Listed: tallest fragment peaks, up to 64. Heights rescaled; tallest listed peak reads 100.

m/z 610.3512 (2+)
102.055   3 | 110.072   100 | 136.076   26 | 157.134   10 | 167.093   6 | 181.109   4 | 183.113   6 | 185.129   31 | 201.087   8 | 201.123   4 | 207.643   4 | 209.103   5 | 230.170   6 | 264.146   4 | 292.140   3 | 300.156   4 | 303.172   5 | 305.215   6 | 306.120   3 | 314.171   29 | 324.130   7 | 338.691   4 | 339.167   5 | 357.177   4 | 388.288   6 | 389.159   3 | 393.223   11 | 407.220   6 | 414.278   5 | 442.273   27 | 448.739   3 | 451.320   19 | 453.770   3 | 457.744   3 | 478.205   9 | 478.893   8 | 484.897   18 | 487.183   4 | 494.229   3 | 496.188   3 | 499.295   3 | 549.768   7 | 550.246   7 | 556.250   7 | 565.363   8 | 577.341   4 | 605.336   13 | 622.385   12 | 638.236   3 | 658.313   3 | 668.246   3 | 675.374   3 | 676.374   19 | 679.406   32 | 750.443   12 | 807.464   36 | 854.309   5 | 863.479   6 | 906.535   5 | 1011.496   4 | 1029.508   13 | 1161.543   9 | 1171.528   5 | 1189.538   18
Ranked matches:
1. IAEVGAGGNK[TMTpro] | 99%
PTMs: a TMTpro tag on K10
Formula: C46[13C]7H91N13[15N]2O17
Monoisotopic mass: 1218.6893 Da
Bonds covered: 8 of 9
Organism: Homo sapiens
Identified fragments:
ion	m/z
immonium E	102.055
a2	157.134
b2	185.129
AEV internal	300.156
cleaved tag	305.215
b3	314.171
AEVG internal	357.177
y1	451.320
y7^2	453.770
y2	565.363
y3	622.385
y4	679.406
y5	750.443
y6	807.464
y7	906.535

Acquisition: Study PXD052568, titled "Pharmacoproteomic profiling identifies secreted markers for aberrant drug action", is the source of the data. Biological source: Homo sapiens. Experimental condition: strain: HepaRG. Digestion: trypsin.